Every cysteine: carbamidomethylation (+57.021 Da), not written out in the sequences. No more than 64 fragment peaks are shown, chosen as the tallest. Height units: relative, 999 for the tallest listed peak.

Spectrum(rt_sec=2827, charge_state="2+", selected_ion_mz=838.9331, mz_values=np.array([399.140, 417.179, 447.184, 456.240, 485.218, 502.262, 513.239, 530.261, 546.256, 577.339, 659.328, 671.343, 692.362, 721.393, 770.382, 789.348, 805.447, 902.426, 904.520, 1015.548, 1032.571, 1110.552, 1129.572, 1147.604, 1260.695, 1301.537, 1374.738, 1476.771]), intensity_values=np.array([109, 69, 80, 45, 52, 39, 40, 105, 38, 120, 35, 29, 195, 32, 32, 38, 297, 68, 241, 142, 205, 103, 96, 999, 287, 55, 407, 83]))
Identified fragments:
mz,ion
577.34,y4
692.36,y5
805.45,y6
904.52,y7
1032.57,y8
1147.60,y9
1260.70,y10
1374.74,y11
417.18,b4
530.26,b5
1015.55,y8-NH3
513.24,b5-NH3
502.26,a5
Peptide: NSTNIDQVIDW[+31.9898]LVK
Confidence in the match: 0.85
Modified residues: dioxidation on W11; Formula: C73H117N19O26; Calculated mass: 1675.8417 Da; Matched intensity: 78%; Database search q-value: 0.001; Precursor neutral mass: 1675.852 Da; Order not fixed by the main ion series: N1-T3, W11-K14

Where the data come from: In terms of species, the sample is from Arabidopsis thaliana. Sample details: strain: Col-0; time: 2.5 weeks growth; medium: soil, 16 hour photoperiod. The digesting enzyme was trypsin. For these measurements the instrument was Q Exactive.